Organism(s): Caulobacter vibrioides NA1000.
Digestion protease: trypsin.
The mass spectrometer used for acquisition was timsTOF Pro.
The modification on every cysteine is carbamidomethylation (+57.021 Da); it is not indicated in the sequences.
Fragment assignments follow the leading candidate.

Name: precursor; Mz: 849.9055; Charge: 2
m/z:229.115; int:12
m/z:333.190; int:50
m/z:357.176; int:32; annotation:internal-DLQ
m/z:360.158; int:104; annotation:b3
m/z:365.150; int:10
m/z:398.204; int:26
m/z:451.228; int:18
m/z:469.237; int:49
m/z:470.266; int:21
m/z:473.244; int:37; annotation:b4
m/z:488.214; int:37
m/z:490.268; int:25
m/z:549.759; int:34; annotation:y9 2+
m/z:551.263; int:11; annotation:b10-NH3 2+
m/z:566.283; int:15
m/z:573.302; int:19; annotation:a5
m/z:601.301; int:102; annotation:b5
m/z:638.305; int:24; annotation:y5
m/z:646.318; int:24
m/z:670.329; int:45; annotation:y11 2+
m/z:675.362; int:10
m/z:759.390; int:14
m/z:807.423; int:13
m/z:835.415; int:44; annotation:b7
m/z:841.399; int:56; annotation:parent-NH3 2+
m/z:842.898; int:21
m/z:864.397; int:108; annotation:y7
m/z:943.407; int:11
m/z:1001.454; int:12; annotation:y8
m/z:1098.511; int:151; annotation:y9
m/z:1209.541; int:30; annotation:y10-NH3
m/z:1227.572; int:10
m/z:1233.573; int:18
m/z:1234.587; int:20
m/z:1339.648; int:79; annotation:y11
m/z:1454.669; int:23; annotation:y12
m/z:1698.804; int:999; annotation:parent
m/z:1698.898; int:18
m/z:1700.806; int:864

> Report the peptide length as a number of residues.
The peptide is 14 residues long.

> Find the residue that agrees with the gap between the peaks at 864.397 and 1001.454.
The peaks are 137.057 apart, matching histidine (H) with residue mass 137.059.

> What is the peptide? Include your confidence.
MLDLQPHPEGGWYR - 0.99

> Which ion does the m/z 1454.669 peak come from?
The signal at m/z 1454.669 is annotated y12: the last 12 residues (DLQPHPEGGWYR), charge 1+.